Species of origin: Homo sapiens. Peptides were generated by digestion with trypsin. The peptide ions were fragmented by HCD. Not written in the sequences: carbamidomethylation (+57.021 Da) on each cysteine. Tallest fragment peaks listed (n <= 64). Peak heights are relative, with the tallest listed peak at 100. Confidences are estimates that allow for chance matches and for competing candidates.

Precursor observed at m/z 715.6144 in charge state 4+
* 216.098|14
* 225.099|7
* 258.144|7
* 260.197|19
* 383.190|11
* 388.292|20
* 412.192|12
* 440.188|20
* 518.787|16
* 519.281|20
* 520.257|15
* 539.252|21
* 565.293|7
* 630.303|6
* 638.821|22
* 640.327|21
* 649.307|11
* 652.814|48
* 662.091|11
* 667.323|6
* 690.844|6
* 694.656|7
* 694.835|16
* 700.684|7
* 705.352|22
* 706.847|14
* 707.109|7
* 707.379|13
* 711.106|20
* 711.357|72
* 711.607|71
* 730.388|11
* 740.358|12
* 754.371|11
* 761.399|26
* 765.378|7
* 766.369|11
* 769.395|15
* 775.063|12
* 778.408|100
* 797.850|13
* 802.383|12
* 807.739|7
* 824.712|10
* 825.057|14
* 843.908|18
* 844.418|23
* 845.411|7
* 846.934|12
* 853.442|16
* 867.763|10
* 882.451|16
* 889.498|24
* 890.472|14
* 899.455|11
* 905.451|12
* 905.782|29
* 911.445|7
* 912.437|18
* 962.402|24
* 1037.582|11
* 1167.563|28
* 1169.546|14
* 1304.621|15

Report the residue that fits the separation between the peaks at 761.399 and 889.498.
The gap is 128.099, which matches lysine (K), residue mass 128.095.

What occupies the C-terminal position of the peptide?
It is lysine (K).

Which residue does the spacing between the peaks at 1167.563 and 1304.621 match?
Between the peaks lies a gap of 137.058, matching histidine (H), for which the residue mass is 137.059.

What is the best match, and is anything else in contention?
TNSHVKEELEHPGVEHFKEEDKLK
Chance of being right: 99%

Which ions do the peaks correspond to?
260.197 → y2
388.292 → y3
761.399 → y6
889.498 → y7
518.787 → y8^2
778.408 → y13^2
519.281 → y13^3
846.934 → y14^2
216.098 → b2
440.188 → b4
539.252 → b5
1167.563 → b10
1304.621 → b11
652.814 → b11^2
843.908 → b15^2
912.437 → b16^2
824.712 → b21^3
769.395 → y13-18^2
412.192 → a4
711.106 → precursor-18^4
711.357 → precursor-17^4
225.099 → int SH
258.144 → int KE
383.190 → int PGVE
667.323 → int PGVEHF
711.607 → precursor-17^4 13C

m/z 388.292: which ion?
m/z 388.292: y3, the last 3 residues (KLK), charge 1+.

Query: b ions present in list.
b2, b4, b5, b10, b11, b15, b16 and b21.

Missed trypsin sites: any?
The missed-cleavage count is 3, with no cut after K6, K18 and K22.